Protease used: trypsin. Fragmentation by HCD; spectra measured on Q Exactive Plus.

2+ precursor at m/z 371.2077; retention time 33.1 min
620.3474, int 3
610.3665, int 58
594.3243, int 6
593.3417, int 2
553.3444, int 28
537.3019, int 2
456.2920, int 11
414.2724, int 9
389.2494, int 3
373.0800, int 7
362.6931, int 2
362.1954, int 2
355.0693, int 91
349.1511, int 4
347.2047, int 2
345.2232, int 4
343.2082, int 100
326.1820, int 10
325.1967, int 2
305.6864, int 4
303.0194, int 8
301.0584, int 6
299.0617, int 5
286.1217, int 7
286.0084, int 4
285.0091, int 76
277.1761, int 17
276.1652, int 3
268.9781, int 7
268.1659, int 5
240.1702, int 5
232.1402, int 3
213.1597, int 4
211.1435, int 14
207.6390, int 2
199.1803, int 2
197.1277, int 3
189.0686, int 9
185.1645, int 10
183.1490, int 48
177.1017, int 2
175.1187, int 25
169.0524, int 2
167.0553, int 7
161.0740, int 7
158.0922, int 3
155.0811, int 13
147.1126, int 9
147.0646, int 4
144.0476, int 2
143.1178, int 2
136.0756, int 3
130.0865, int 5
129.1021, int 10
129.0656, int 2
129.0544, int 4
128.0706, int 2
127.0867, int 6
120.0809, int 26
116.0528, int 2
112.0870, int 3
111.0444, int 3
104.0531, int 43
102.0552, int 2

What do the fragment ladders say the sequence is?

The precursor, m/z 371.2077 with charge state 2+, has neutral mass 740.401 Da.

y series (read from the C-terminus; start 19.018, water plus a proton):
y1 175.1187: +156.1009 = R
y3 343.2082: +168.0895 = possibly A + P (order not shown)
y4 456.2920: +113.0838 = L/I
y5 553.3444: +97.0524 = P
y6 610.3665: +57.0221 = G
MH+ - last y ion: 131.04 = M

Beginning at a proton (1.007), read the b ions from the N-terminus:
b2 189.0686: +188.0613 = possibly G + M, or S + T (order not shown)
b3 286.1217: +97.0531 = P

Together the steps give MGPL<gap 168.0895>R, with each open stretch written as its mass. Read L as L or I.

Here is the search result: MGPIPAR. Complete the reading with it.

- PA: calculated 168.090, observed 168.0895
Peptide mass: 740.400 Da (calculated).

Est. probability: 0.99
Peaks accounted for: 343.2082 -> y3 | 610.3665 -> y6 | 183.1490 -> internal PI-CO | 104.0531 -> Imm-M | 553.3444 -> y5 | 175.1187 -> y1 | 277.1761 -> y5++ | 211.1435 -> internal PI | 155.0811 -> internal GP | 456.2920 -> y4 | 326.1820 -> y3-NH3 | 189.0686 -> b2 | 161.0740 -> a2 | 286.1217 -> b3 | 127.0867 -> internal GP-CO | 268.1659 -> internal GPI | 305.6864 -> y6++ | 112.0870 -> Imm-R-NH3 | 158.0922 -> y1-NH3 | 325.1967 -> y3-H2O | 362.6931 -> precursor-NH3++ | 593.3417 -> y6-NH3